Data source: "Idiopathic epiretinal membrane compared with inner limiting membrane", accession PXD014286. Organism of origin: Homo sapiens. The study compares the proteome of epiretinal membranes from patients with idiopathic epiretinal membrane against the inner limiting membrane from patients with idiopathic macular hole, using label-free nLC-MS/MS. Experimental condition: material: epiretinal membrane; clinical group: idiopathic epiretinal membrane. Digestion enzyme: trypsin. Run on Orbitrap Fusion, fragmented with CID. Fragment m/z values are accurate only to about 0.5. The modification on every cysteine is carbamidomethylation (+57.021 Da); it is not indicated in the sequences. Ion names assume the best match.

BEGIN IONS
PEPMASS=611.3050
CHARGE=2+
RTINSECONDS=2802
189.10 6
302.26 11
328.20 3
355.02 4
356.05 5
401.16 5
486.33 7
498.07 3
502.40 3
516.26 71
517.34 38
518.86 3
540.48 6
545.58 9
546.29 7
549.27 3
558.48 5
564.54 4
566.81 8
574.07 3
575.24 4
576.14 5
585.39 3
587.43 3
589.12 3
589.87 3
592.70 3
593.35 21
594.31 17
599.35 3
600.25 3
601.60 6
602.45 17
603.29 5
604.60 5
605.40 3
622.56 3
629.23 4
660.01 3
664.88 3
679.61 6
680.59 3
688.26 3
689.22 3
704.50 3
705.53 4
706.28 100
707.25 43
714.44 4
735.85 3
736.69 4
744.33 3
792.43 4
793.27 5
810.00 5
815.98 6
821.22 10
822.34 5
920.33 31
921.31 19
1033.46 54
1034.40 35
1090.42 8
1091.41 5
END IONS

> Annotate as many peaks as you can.
mz,ion
189.10,y2
302.26,y3
401.16,y4
516.26,y5
629.23,y6
744.33,y7
593.35,b5
706.28,b6
821.22,b7
920.33,b8
1033.46,b9
1090.42,b10
575.24,b5-18
576.14,b5-17
688.26,b6-18
602.45,precursor-18^2
707.25,b6 M+1
822.34,b7 M+1
921.31,b8 M+1
1034.40,b9 M+1
1091.41,b10 M+1

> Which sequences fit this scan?
YGQEDIDVIGL
Certainty: secure, 99%
Runners-up: n/a

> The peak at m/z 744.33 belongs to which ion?
The peak at m/z 744.33 is assigned to y7, which represents the last 7 residues (DIDVIGL), charge 1+.

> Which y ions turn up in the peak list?
y2, y3, y4, y5, y6 and y7.

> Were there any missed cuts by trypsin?
No, none.

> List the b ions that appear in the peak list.
b5, b6, b7, b8, b9 and b10.